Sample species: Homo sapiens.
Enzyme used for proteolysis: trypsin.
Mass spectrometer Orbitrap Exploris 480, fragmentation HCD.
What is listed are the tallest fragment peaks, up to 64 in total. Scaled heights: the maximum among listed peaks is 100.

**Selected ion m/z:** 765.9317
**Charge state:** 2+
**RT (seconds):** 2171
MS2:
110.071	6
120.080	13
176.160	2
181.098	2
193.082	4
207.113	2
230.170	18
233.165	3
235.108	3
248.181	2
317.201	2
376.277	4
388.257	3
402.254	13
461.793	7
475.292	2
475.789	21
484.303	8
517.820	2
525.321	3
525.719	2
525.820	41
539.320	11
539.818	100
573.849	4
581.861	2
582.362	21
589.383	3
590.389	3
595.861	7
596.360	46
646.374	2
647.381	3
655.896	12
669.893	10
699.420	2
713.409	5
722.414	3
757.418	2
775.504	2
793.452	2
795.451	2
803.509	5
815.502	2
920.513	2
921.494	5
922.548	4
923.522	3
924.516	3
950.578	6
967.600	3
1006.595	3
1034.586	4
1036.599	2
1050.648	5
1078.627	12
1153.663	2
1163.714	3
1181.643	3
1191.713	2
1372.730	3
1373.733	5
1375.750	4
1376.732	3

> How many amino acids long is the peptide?
Residues: 9.

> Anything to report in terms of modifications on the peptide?
Yes. Modification list: a TMT 6/10/11-plex tag on the N-terminus and a TMT 6/10/11-plex tag on K2.

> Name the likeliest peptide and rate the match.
{"[TMT6plex]-SK[TMT6plex]EFQLFSS": 0.99}

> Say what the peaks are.
m/z 120.080: imm F
m/z 193.082: y2
m/z 207.113: internal FS-CO
m/z 230.170: whole tag
m/z 235.108: internal FS
m/z 317.201: b1
m/z 475.789: b4^2
m/z 539.818: b5^2
m/z 596.360: b6^2
m/z 669.893: b7^2
m/z 713.409: b8^2
m/z 757.418: prec-NH3^2
m/z 775.504: a3
m/z 803.509: b3
m/z 950.578: b4
m/z 1078.627: b5
m/z 1163.714: a6
m/z 1191.713: b6

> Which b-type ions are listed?
b1, b3, b4, b5, b6, b7 and b8.

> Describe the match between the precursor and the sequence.
The m/z should be 765.9320 in theory, so the error is -0.5 ppm.